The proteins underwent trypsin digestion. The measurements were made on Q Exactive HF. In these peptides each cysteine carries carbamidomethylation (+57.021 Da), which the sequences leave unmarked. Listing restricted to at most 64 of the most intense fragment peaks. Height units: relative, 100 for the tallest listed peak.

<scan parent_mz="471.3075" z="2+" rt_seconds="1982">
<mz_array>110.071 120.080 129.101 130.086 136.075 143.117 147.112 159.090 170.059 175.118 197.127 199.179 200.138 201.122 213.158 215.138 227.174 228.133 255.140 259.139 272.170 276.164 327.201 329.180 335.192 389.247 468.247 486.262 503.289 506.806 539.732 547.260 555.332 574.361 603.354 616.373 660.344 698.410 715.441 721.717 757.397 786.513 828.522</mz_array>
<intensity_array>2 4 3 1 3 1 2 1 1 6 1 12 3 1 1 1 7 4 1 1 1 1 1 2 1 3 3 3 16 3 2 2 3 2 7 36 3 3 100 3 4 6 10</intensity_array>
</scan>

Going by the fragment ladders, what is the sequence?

The precursor ion at m/z 471.3075 carries charge 2+, so its neutral mass is 940.600 Da.

The y series is read from the C-terminus and starts from water plus a proton (19.018):
y1 175.118: +156.100 = R
y2 276.164: +101.046 = T
y3 389.247: +113.083 = L/I
y4 503.289: +114.042 = N
y5 616.373: +113.084 = L/I
y6 715.441: +99.068 = V
y7 828.522: +113.081 = L/I
MH+ minus the last y ion: 113.09 = L/I

The peptide comes out as LIVINLTR, calculated mass 940.607 Da. These steps cannot tell L from I.

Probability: 99%
Assigned peaks: {"y1": 175.118, "y2": 276.164, "y3": 389.247, "y4": 503.289, "y5": 616.373, "y6": 715.441, "y7": 828.522, "b2": 227.174, "y2-NH3": 259.139, "y4-NH3": 486.262, "y6-NH3": 698.410, "a2": 199.179, "int LT-H2O": 197.127, "int IN-CO": 200.138, "int IV": 213.158, "int LT": 215.138, "int IN": 228.133, "int VIN": 327.201, "int NLT": 329.180}